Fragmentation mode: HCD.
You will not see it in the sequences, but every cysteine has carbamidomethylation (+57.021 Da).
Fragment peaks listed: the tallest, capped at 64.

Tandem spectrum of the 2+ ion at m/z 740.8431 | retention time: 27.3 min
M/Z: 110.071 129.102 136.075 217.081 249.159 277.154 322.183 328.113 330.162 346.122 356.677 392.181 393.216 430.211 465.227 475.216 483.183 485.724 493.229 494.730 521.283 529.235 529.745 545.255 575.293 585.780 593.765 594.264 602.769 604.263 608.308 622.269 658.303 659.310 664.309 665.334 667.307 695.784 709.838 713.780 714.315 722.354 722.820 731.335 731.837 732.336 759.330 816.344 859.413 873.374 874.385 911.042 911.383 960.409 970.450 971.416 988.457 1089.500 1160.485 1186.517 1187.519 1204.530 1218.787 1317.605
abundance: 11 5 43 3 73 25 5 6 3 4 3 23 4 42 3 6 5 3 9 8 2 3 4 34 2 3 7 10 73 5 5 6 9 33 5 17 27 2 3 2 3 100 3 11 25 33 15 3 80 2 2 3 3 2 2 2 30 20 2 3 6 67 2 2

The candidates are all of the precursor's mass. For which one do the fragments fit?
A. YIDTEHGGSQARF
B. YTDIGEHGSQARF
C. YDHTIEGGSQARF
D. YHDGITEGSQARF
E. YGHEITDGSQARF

Option A: YIDTEHGGSQARF.

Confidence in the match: near certain, 99%
Annotation: [(110.071, "Imm-H"), (136.075, "Imm-Y"), (217.081, "internal DT"), (249.159, "a2"), (277.154, "b2"), (322.183, "y2"), (328.113, "internal DTE-H2O"), (330.162, "internal IDT"), (346.122, "internal DTE"), (392.181, "b3"), (430.211, "y8++"), (475.216, "b4-H2O"), (483.183, "internal DTEH"), (485.724, "y9-H2O++"), (493.229, "b4"), (494.730, "y9++"), (521.283, "y4"), (545.255, "y10++"), (593.765, "y11-H2O++"), (594.264, "y11-H2O++ 13C"), (602.769, "y11++"), (604.263, "b5-H2O"), (608.308, "y5"), (622.269, "b5"), (658.303, "b12++"), (659.310, "y12++"), (665.334, "y6"), (722.354, "y7"), (731.335, "a6"), (731.837, "parent-H2O++"), (732.336, "parent-NH3++"), (759.330, "b6"), (816.344, "b7"), (859.413, "y8"), (873.374, "b8"), (960.409, "b9"), (970.450, "y9-H2O"), (988.457, "y9"), (1089.500, "y10"), (1186.517, "y11-H2O"), (1204.530, "y11"), (1317.605, "y12")]